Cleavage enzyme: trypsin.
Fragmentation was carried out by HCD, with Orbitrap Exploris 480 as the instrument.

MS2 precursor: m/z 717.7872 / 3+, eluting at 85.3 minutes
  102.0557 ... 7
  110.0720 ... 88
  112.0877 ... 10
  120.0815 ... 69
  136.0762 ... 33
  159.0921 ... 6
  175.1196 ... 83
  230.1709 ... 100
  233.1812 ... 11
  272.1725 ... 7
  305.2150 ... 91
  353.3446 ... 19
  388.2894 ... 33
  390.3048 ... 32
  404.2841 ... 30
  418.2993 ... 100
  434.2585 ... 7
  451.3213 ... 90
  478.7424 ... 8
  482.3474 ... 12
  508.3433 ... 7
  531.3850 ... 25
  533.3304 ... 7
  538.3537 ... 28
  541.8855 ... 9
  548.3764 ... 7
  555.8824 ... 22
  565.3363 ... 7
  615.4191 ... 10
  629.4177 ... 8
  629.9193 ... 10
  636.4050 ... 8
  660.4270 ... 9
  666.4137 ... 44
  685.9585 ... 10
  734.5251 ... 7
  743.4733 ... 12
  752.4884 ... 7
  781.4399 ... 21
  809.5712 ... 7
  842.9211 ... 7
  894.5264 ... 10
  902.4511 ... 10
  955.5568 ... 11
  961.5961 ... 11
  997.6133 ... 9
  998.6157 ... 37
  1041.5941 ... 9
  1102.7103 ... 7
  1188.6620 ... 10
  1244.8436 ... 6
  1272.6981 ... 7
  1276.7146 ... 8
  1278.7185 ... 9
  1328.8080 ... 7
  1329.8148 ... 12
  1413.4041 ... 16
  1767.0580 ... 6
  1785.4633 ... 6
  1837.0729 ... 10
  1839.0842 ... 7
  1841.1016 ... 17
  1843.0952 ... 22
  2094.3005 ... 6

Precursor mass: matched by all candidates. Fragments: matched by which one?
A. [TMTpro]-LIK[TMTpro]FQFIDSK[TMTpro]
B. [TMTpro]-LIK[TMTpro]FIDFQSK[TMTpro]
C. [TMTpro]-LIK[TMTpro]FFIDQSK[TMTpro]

C, sequence [TMTpro]-LIK[TMTpro]FFIDQSK[TMTpro]. b and y ions with a match: 8 for A, 10 for B and 14 for C.

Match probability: 0.99
Ion assignments: 120.0815 = F immonium, 305.2150 = intact tag, 390.3048 = a(1), 418.2993 = b(1), 451.3213 = y(1), 482.3474 = b(3)^2+, 531.3850 = b(2), 538.3537 = y(2), 555.8824 = b(4)^2+, 629.4177 = b(5)^2+, 629.9193 = b(5)^2+ M+1, 666.4137 = y(3), 685.9585 = b(6)^2+, 743.4733 = b(7)^2+, 781.4399 = y(4), 894.5264 = y(5), 1041.5941 = y(6), 1188.6620 = y(7)